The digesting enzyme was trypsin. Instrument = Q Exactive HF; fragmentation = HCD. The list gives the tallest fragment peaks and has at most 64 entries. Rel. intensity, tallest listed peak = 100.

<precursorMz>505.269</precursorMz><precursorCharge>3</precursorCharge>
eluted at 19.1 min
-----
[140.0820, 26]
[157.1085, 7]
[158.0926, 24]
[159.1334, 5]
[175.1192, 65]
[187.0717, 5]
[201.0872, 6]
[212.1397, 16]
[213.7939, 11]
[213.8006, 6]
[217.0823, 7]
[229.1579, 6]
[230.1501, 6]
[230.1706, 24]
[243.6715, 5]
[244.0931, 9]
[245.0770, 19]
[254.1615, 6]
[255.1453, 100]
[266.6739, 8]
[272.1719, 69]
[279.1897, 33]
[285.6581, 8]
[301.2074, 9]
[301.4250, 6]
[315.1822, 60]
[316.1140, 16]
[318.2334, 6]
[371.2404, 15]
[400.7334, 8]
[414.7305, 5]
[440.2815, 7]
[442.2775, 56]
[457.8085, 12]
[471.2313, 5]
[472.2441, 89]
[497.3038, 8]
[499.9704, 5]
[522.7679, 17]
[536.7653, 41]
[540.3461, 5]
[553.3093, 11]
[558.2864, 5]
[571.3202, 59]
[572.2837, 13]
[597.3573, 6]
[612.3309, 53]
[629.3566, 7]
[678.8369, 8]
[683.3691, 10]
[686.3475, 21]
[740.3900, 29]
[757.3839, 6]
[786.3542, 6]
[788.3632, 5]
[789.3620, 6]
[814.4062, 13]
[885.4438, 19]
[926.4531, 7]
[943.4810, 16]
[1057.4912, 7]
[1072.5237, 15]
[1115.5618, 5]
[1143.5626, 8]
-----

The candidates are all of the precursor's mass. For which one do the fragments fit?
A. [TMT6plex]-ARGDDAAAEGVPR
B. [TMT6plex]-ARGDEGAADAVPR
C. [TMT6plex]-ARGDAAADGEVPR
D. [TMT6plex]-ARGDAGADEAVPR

D

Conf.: high, 99%
What each peak is: 157.1085 is y1-H2O, 158.0926 is y1-NH3, 175.1192 is y1, 187.0717 is internal DA, 201.0872 is internal EA, 217.0823 is internal DE-CO, 229.1579 is b2²⁺, 230.1706 is whole tag, 244.0931 is internal GDA, 245.0770 is internal DE, 254.1615 is y2-H2O, 255.1453 is y2-NH3, 272.1719 is y2, 301.2074 is b1, 315.1822 is b4²⁺, 316.1140 is internal ADE, 371.2404 is y3, 414.7305 is b7²⁺, 440.2815 is b2-NH3, 442.2775 is y4, 472.2441 is b8²⁺, 497.3038 is b3-NH3, 536.7653 is b9²⁺, 553.3093 is y5-H2O, 571.3202 is y5, 572.2837 is b10²⁺, 612.3309 is b4-NH3, 629.3566 is b4, 683.3691 is b5-NH3, 686.3475 is y6, 740.3900 is b6-NH3, 757.3839 is y7, 814.4062 is y8, 885.4438 is y9, 926.4531 is b8-NH3, 943.4810 is b8, 1057.4912 is y11, 1072.5237 is b9, 1115.5618 is a10, 1143.5626 is b10